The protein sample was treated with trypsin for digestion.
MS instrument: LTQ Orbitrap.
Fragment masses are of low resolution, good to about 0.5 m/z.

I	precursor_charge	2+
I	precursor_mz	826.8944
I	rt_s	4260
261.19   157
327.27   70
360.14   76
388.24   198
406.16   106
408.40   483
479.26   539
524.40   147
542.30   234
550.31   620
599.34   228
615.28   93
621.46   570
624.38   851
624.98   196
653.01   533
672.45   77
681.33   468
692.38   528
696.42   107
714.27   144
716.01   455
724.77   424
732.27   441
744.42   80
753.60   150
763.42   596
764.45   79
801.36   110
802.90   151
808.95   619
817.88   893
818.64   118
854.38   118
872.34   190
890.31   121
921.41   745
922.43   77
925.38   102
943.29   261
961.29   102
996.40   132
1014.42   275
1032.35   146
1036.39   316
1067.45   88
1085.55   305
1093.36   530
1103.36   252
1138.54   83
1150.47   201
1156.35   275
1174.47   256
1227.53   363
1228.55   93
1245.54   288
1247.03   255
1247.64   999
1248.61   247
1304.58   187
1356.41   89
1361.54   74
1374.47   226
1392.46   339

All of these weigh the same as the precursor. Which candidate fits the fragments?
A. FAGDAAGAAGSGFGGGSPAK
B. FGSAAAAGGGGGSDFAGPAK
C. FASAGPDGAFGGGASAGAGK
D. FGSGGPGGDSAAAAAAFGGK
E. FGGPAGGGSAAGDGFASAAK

Answer: D
Matches among the b and y ions: 3 for A, 4 for B, 3 for C, 28 for D and 3 for E.

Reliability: highly likely, 90%
Annotation: [(261.19, "y3"), (388.24, "b5-H2O"), (406.16, "b5"), (408.40, "y4"), (479.26, "y5"), (542.30, "b7-H2O"), (550.31, "y6"), (599.34, "b8-H2O"), (615.28, "y15-H2O 2+"), (621.46, "y7"), (624.38, "y15 2+"), (653.01, "y16 2+"), (672.45, "y17-H2O 2+"), (681.33, "y17 2+"), (692.38, "y8"), (714.27, "b9-H2O"), (724.77, "y18 2+"), (732.27, "b9"), (744.42, "y19-H2O 2+"), (753.60, "y19 2+"), (763.42, "y9"), (764.45, "y9 isotope"), (801.36, "b10-H2O"), (817.88, "parent-H2O 2+"), (872.34, "b11-H2O"), (890.31, "b11"), (921.41, "y11"), (922.43, "y11 isotope"), (943.29, "b12-H2O"), (961.29, "b12"), (1014.42, "b13-H2O"), (1032.35, "b13"), (1036.39, "y12"), (1093.36, "y13"), (1103.36, "b14"), (1150.47, "y14"), (1174.47, "b15"), (1227.53, "b16-H2O"), (1228.55, "b16-H2O isotope"), (1245.54, "b16"), (1247.64, "y15"), (1248.61, "y15 isotope"), (1304.58, "y16"), (1361.54, "y17")]